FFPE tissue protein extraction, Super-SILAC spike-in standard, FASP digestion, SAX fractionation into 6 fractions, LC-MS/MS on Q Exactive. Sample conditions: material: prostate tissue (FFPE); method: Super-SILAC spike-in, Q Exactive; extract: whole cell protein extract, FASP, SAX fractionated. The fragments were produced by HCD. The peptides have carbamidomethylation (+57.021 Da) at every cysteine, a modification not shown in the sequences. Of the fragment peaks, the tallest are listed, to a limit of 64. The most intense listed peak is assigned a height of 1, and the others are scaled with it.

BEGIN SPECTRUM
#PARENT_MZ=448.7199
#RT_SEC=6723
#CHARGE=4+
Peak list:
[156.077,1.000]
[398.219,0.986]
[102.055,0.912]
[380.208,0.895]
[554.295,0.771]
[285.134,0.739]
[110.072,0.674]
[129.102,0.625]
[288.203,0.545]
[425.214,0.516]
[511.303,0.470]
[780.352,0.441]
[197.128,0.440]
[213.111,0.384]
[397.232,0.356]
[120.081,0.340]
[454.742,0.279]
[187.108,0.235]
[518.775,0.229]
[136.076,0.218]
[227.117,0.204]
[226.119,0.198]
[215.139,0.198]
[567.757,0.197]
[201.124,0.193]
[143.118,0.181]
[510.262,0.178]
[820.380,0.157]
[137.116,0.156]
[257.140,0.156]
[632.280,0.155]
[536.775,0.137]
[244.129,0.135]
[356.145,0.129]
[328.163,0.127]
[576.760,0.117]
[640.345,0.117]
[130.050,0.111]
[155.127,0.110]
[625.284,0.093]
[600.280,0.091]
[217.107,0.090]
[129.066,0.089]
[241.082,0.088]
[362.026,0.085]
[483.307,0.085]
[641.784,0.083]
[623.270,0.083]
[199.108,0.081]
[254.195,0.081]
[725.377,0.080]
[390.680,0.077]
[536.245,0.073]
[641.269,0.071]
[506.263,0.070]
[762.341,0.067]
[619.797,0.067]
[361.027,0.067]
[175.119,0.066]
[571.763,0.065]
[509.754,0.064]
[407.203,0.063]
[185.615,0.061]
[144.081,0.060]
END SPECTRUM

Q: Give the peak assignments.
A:
156.077,y1
227.117,y2
328.163,y3
425.214,y4
213.111,y4^2
780.352,y7
390.680,y7^2
576.760,y10^2
285.134,b2
398.219,b3
511.303,b4
640.345,b5
407.203,y4-H2O
536.245,y5-H2O
762.341,y7-H2O
567.757,y10-H2O^2
632.280,y11-H2O^2
380.208,b3-H2O
257.140,a2
483.307,a4
199.108,PT internal
244.129,DK internal
356.145,PEE internal
625.284,PEEPTA internal
102.055,imm E
110.072,imm H
120.081,imm F

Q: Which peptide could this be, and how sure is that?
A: HFLLEEDKPEEPTAH
Probability: 0.99